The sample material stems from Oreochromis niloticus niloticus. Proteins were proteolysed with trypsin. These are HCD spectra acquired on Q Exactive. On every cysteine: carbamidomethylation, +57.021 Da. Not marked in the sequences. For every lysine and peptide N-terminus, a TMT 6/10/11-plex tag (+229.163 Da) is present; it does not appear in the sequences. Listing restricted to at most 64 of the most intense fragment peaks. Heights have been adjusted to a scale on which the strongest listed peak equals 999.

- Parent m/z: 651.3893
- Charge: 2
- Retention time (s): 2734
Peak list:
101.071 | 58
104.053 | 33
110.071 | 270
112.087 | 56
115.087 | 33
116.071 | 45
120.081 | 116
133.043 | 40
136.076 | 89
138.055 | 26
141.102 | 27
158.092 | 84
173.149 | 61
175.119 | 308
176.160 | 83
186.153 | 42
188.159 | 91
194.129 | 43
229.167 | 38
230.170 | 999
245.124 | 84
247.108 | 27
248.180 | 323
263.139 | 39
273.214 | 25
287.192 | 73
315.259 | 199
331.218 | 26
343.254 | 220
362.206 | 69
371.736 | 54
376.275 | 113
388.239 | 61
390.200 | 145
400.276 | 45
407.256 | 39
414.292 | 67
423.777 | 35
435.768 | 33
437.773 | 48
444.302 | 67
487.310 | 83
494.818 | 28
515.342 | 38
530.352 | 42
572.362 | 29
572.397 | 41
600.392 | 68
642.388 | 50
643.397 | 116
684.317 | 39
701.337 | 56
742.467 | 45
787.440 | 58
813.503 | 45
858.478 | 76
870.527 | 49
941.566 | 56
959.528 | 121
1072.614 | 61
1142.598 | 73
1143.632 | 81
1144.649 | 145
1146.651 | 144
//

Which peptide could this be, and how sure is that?
LTAGAVAGAVSR
Reliability: 99%

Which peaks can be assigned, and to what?
cleaved tag: 230.170
y1: 175.119
b1: 343.254
a1: 315.259
y11: 959.528
b5: 643.397
y2-NH3: 245.124
y1-NH3: 158.092
y10: 858.478
b2: 444.302
y9: 787.440
Imm-R-NH3: 112.087
b9: 941.566
precursor-H2O²⁺: 642.388
b8: 870.527
b6: 742.467
b7: 813.503
b3: 515.342
b4: 572.362